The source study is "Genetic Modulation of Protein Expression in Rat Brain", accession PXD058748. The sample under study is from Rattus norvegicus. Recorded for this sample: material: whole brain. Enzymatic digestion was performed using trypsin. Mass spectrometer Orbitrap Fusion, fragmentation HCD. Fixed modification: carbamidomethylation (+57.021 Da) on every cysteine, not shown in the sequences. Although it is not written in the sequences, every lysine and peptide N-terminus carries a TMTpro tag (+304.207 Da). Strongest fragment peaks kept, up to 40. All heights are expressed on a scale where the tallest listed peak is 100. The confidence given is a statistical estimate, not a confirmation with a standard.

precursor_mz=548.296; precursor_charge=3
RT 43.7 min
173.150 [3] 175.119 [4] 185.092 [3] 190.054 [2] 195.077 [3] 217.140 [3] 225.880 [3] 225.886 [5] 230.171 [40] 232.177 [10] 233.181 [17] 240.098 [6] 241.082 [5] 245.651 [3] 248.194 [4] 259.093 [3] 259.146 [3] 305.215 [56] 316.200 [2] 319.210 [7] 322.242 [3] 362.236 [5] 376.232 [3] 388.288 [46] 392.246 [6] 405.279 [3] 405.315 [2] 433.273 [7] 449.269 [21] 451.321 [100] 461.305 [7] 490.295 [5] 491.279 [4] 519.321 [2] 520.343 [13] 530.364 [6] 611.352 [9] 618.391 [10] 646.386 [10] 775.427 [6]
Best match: QGGVEEQCK - almost certain, 99%
Mods: only the fixed ones
Explained intensity: 46%
Bond coverage: 6 of 8
Source protein: Dedicator of cytokinesis protein 9 (Dock9, Q63603)
Residues: 478-486
Order not fixed by the main ion series: G3-V4, E6-Q7
What each peak is: 305.215 is whole tag, 405.279 is a1+, 433.273 is b1+, 451.321 is y1+, 490.295 is b2+, 519.321 is a3+, 611.352 is y2+, 618.391 is a4+, 646.386 is b4+, 775.427 is b5+